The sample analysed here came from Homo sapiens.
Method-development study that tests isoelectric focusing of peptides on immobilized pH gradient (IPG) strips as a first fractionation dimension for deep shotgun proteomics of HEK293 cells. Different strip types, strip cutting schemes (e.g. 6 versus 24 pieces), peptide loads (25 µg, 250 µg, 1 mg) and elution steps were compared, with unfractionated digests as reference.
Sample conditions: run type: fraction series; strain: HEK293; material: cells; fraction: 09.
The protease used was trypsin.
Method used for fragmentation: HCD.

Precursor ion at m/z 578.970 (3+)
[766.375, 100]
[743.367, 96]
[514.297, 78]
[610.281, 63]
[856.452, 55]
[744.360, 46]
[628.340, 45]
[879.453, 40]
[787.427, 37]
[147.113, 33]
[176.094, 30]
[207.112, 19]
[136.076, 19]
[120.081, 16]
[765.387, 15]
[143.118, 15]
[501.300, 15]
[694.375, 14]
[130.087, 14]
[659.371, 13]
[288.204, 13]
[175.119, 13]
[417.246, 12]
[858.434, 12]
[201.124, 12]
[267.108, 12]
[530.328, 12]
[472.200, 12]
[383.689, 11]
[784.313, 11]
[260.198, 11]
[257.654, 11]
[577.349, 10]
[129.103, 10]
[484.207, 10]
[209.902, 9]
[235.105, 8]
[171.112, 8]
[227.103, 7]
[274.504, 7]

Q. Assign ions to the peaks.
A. 143.118: GL-CO internal, 171.112: GL internal, 175.119: y(1)+, 227.103: PE internal, 257.654: y(4)++, 267.108: b(2)+, 288.204: y(2)+, 383.689: b(7)++, 417.246: y(3)+, 514.297: y(4)+, 610.281: b(5)+, 628.340: y(5)+, 743.367: y(6)+, 766.375: b(7)+, 856.452: y(7)+, 879.453: b(8)+

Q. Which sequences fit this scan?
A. HQ(+0.98)LTEVGLLDNPELR
Match confidence: 99%

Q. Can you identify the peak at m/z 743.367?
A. For m/z 743.367, the assignment is y(6)+: the last 6 residues (DNPELR), charge 1+.

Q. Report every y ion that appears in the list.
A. y1, y2, y3, y4, y5, y6 and y7.